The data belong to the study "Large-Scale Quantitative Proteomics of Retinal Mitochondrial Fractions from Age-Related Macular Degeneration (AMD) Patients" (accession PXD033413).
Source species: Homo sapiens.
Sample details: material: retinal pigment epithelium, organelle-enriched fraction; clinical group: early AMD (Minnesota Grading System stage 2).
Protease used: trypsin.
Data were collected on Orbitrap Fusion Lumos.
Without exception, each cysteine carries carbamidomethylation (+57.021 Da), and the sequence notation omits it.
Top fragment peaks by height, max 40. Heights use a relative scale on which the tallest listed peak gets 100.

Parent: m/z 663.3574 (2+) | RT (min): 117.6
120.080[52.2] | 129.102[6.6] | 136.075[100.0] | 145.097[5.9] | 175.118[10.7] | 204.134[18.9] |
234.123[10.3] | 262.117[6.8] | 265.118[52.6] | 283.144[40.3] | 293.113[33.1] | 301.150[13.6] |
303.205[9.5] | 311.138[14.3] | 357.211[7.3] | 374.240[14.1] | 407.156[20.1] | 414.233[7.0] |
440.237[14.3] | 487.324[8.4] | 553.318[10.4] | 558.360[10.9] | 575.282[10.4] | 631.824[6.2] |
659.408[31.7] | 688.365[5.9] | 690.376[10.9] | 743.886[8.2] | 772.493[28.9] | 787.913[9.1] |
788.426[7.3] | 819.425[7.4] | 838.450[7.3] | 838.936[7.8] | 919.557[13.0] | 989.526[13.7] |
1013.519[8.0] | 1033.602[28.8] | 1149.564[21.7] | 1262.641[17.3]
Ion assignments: 120.080 imm. F, 129.102 y1-H2O, 136.075 imm. Y, 204.134 y2, 234.123 NF-CO internal, 262.117 NF internal, 265.118 a2, 293.113 b2, 303.205 y3, 357.211 y4-NH3, 374.240 y4, 407.156 b3, 487.324 y5, 558.360 y6, 659.408 y7, 772.493 y8, 919.557 y9, 1033.602 y10
Rank 1: YENFLTALAVGK, 0.99
Modifications: none; Calculated monoisotopic mass: 1324.7027 Da; Explained intensity: 64%; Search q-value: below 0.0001; Protein's organism: Homo sapiens; Measured neutral mass: 1324.700 Da